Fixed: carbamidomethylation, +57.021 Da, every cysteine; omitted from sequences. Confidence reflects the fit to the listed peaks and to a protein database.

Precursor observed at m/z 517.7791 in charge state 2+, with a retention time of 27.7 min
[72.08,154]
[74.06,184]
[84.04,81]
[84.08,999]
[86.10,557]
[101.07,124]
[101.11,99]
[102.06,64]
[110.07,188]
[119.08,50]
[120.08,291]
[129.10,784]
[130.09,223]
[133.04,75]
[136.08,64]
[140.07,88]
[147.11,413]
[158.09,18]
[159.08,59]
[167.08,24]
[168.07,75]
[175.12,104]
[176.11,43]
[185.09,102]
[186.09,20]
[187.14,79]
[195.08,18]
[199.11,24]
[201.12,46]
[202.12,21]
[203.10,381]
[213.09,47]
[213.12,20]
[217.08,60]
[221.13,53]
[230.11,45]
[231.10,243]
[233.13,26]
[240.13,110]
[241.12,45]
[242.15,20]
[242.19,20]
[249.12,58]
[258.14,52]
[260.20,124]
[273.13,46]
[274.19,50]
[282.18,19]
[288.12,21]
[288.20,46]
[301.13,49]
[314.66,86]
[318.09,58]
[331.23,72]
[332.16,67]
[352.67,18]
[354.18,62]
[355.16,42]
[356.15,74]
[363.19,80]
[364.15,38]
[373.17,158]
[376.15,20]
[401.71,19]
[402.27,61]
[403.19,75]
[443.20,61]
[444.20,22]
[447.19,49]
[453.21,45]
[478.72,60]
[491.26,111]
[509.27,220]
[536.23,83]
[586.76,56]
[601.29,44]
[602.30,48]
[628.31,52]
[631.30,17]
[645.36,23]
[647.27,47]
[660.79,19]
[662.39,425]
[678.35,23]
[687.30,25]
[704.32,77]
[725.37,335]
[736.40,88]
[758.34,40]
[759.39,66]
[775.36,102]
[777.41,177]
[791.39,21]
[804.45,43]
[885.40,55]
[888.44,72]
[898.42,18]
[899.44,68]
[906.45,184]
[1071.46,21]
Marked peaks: imm(E-H2O) 84.04, imm(K-NH3) 84.08, imm(L/I) 86.10, a1 101.11, imm(E) 102.06, y1-H2O 129.10, y1-NH3 130.09, imm(Y) 136.08, y1 147.11, b2-H2O 240.13, b2-NH3 241.12, y2-H2O 242.19, b2 258.14, y2 260.20, y3 331.23, internal PYA 332.16, b6++ 352.67, b3-H2O 355.16, b3-NH3 356.15, b3 373.17, internal DPY 376.15, y4 402.27, internal DPYA 447.19, precursor-NH3++ 509.27, y6-NH3 645.36, y6 662.39, b6-NH3 687.30, b6 704.32, b7-NH3 758.34, b7 775.36, y7 777.41, b8 888.44, y8 906.45
Best hit: KEDPYAALK, probability 0.99
Modified residues: none
Elemental formula: C47H75N11O15
Error: -0.7 ppm
Cleavages seen: 7 of 8
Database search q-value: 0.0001
Protein match: Elongation factor 1-gamma (GL50803_0012102, A8BFR0)
Residues: 236-244
Organism: Giardia intestinalis
Observed mass: 1033.544 Da
Residues the ladder does not order: P4-Y5

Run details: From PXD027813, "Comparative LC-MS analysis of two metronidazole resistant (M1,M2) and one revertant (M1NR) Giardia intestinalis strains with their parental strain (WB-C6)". Sample origin: Giardia lamblia ATCC 50803. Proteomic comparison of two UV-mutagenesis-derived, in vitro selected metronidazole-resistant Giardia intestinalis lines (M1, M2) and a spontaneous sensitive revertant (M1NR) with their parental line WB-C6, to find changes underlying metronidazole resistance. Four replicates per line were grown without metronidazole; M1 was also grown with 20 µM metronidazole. Recorded for this sample: material: trophozoite cells; medium: TYI-S-33; strain: WB-C6; genotype: parental, metronidazole sensitive. Protein digestion was performed with trypsin. Instrument: Q Exactive Plus, HCD.